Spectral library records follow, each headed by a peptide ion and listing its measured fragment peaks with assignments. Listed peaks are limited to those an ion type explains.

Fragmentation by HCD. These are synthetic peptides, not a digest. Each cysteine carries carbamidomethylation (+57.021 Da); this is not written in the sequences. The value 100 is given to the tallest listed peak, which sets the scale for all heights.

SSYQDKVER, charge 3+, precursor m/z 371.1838
101.0708 : 4 Q immonium
102.0545 : 10 E immonium
136.0757 : 100 Y immonium
147.0764 : 24 a(2)
175.0706 : 11 b(2)
175.1185 : 15 y(1)
223.1069 : 24 int SY-CO
251.1023 : 4 int SY
292.1281 : 9 int YQ
304.1604 : 6 y(2)
323.6790 : 6 y(5)²⁺
378.7030 : 26 y(6)-H2O²⁺
379.1969 : 41 y(6)-NH3²⁺
387.7072 : 9 y(6)²⁺
403.2306 : 14 y(3)
460.2342 : 4 y(7)-H2O²⁺
469.2395 : 57 y(7)²⁺
503.7514 : 5 y(8)-H2O²⁺
504.2434 : 4 y(8)-NH3²⁺
512.7555 : 36 y(8)²⁺
531.3215 : 12 y(4)
646.3527 : 41 y(5)
757.3842 : 6 y(6)-NH3
774.4042 : 17 y(6)
Certainty: 99%